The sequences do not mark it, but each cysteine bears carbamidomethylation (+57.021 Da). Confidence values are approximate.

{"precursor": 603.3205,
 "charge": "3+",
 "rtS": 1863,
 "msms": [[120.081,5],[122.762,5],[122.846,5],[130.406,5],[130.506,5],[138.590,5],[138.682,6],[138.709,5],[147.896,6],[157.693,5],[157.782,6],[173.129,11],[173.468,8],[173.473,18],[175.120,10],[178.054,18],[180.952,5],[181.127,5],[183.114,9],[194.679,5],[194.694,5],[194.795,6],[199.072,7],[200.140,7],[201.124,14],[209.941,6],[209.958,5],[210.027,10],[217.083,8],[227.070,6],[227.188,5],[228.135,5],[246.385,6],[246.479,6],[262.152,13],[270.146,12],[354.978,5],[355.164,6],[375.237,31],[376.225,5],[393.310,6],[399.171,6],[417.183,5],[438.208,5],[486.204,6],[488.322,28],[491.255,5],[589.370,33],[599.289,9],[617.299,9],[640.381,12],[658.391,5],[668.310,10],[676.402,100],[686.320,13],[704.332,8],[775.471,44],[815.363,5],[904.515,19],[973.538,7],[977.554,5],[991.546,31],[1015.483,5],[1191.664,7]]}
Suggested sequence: ISSPTMSLSEVSTLISR
Estimated confidence: 99%
Molecular formula: C76H134N20O28S
Calculated monoisotopic mass: 1806.9397 Da
Backbone bonds with an ion: 12 of 16
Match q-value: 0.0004
Protein match: Exonuclease SbcC (KsCSTR_07100, Q1PZM2)
Order not shown by the fragments: I1-S2, S3-M6
Fragment ions: 173.129 is a2, 175.120 is y1, 183.114 is b2-H2O, 199.072 is int SE-H2O, 201.124 is b2, 217.083 is int SE, 262.152 is y2, 270.146 is b3-H2O, 375.237 is y3, 417.183 is int SPTM, 488.322 is y4, 589.370 is y5, 599.289 is b6-H2O, 617.299 is b6, 658.391 is y6-H2O, 676.402 is y6, 686.320 is b7-H2O, 704.332 is b7, 775.471 is y7, 904.515 is y8, 973.538 is y9-H2O, 991.546 is y9, 1015.483 is b10-H2O, 1191.664 is y11

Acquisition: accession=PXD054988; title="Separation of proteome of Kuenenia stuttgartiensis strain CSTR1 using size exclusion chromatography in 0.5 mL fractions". Species of origin: Candidatus Kuenenia stuttgartensis. Sample conditions: run type: fraction series; strain: CSTR1; material: cell extract; extract: size exclusion fraction F4 (0.5 mL); fraction: F4. The proteins were cleaved with trypsin. Acquisition details: instrument Orbitrap Fusion, fragmentation HCD.